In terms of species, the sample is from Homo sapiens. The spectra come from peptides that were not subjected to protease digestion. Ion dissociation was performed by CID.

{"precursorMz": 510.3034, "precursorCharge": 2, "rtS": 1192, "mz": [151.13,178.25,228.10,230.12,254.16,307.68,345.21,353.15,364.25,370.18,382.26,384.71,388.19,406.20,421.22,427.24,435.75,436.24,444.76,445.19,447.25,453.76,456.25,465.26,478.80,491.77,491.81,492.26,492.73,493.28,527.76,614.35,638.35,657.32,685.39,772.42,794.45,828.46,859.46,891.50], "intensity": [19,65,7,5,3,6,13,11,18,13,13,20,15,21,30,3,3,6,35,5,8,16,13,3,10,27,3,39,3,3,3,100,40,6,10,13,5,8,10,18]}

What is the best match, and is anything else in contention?
KPRPPPSQL
ID confidence: 0.99

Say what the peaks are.
638.35 y6 | 444.76 b8++ | 891.50 y8 | 364.25 b3-H2O | 382.26 b3 | 436.24 b8-NH3++ | 794.45 y7 | 435.75 b8-H2O++